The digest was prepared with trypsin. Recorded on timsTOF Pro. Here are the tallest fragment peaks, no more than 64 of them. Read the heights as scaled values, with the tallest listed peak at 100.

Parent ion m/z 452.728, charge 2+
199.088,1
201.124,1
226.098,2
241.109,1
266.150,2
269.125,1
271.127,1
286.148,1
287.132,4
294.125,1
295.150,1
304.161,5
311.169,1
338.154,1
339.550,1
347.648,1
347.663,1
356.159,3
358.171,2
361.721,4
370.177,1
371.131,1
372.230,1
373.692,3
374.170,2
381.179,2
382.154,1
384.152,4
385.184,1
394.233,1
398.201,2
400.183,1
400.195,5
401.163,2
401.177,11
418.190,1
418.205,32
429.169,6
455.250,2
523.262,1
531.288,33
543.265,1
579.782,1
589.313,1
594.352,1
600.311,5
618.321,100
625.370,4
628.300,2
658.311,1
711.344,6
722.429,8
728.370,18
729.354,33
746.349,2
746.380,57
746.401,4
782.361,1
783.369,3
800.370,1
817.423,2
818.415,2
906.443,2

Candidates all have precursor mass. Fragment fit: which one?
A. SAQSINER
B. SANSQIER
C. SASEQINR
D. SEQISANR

(A)

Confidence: very strong
Interpreted peaks:
int SI: 201.124
y4^2+: 266.150
b3-H2O: 269.125
y2-H2O: 286.148
b3: 287.132
y2: 304.161
b4-H2O: 356.159
y6^2+: 373.692
b4: 374.170
y3-H2O: 400.195
y3-NH3: 401.177
y3: 418.205
y4: 531.288
y5-H2O: 600.311
y5: 618.321
y6-H2O: 728.370
y6-NH3: 729.354
y6: 746.380
y7: 817.423